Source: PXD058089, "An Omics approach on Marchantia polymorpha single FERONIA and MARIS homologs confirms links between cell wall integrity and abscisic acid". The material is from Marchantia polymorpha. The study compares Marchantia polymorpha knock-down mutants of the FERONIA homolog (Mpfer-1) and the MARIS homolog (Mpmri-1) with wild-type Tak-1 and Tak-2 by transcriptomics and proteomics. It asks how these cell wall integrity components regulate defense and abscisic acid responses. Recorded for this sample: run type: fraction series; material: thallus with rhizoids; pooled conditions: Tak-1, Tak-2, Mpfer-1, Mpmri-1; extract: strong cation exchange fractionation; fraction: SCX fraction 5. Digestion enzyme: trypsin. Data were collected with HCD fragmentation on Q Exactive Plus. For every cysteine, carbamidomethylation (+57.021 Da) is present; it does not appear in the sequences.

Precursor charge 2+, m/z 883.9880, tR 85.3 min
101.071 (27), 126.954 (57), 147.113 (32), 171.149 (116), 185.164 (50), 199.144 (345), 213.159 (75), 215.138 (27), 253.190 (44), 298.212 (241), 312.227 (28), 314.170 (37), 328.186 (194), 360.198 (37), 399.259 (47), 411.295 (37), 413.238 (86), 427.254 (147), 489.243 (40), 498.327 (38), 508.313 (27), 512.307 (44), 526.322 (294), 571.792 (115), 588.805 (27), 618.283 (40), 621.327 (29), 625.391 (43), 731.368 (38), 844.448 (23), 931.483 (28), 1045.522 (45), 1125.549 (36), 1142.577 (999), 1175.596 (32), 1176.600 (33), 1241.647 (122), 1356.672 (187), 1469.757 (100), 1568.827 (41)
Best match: VVVLDVPNSLLEEQGR, probability 99%
PTMs: none
Calculated monoisotopic mass: 1765.9574 Da
Precursor mass error: +2.3 ppm
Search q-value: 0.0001
Neutral mass: 1765.961 Da
Stretches of unproven order: Q14-R16
Peaks accounted for:
1142.577  y10
199.144  b2
526.322  b5
298.212  b3
328.186  int VLD
1356.672  y12
427.254  int VVLD
1241.647  y11
171.149  a2
571.792  y10++
1469.757  y13
213.159  int VL
185.164  int VL-CO
1045.522  y9
625.391  b6
1568.827  y14
618.283  y5
489.243  y4
731.368  y6
498.327  a5
360.198  y3
411.295  b4
1125.549  y10-NH3
621.327  y11++
312.227  int VVL
931.483  y8
508.313  b5-H2O
101.071  Q immonium
844.448  y7